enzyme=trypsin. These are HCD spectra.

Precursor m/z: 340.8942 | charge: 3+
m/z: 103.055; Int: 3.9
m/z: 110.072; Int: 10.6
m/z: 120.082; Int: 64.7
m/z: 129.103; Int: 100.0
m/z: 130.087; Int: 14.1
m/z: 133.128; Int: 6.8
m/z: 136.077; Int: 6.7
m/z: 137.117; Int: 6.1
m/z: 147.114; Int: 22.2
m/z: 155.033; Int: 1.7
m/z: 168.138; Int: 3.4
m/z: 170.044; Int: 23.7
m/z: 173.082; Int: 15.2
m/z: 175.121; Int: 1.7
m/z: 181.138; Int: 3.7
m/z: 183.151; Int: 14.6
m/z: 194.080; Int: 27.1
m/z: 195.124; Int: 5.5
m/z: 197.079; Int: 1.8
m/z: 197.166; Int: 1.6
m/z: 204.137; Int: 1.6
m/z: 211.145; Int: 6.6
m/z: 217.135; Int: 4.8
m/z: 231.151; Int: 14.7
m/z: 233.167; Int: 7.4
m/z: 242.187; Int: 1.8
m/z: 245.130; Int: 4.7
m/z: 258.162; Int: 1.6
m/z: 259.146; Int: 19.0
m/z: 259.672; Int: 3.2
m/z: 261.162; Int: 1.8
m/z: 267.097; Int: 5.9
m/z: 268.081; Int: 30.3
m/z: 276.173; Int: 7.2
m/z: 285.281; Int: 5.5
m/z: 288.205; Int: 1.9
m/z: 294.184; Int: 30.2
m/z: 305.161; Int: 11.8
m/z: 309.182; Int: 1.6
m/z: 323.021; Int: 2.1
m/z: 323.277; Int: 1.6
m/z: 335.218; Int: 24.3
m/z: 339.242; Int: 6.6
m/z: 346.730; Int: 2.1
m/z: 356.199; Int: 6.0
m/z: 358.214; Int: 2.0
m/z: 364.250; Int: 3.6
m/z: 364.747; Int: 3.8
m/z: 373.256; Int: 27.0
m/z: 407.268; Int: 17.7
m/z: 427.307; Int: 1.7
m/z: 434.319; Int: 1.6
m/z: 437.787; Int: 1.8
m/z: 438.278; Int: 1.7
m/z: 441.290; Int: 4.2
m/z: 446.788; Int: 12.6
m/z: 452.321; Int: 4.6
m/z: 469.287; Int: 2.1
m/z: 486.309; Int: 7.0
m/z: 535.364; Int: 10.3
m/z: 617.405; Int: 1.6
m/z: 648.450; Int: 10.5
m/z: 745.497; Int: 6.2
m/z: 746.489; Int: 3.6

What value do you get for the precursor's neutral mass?
The m/z less the proton mass (1.00728), all multiplied by 3, is 1019.661 Da.

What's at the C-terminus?
K (lysine).

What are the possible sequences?
* KFPLKIFK: confident, 99%

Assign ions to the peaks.
y1 147.114, y2 294.184, y3 407.268, y3++ 204.137, y4 535.364, y5 648.450, y6 745.497, y6++ 373.256, y7++ 446.788, b2 276.173, b4 486.309, b6++ 364.250, b7++ 437.787, y1-H2O 129.103, y1-NH3 130.087, y4-NH3++ 259.672, y7-NH3++ 438.278, b2-H2O 258.162, b2-NH3 259.146, b3-NH3 356.199, b4-NH3 469.287, p-NH3+++ 335.218, PL-CO internal 183.151, PL internal 211.145, FP-CO internal 217.135, IF-CO internal 233.167, LK internal 242.187, FP internal 245.130, IF internal 261.162, PLK internal 339.242, FPL internal 358.214, F immonium 120.082

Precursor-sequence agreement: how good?
Calculation gives m/z 340.8917, hence an error of +7.4 ppm.